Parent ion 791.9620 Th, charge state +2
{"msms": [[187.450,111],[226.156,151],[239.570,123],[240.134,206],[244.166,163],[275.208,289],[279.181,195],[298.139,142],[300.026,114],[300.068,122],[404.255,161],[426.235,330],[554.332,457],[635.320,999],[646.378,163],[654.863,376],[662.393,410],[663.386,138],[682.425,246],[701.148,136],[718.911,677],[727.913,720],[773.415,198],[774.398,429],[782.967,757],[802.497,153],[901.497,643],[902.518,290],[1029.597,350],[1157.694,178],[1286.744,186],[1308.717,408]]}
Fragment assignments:
ion	m/z
y2 +KK	275.208
y3 +E	404.255
y8	901.497
y9 +K	1029.597
y10 +K	1157.694
y11 +E	1286.744
y13^2+ +PA	727.913
b2 +KP	226.156
b4 +AE	426.235
b5 +K	554.332
b6 +K	682.425
b12	1308.717
b12^2+	654.863
b13^2+ +K	718.911
b3-18	279.181
p-18^2+	782.967
internal-PAE	298.139
Candidates:
1. KPAEKKPVATEEKK [confident, 99%]
Formula: C70H123N19O22
Share of listed intensity explained: 63%
Cleavages seen: 9 of 13
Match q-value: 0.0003
Measured neutral mass: 1581.909 Da
Residues whose order the peaks leave open: P7-E11

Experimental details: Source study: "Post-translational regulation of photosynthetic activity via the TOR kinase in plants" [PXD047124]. The analysed material came from Nicotiana benthamiana. Conditions of this sample: material: leaf; treatment: vehicle (DMSO). Proteins were cut into peptides with trypsin. Which instrument and fragmentation? Q Exactive and HCD.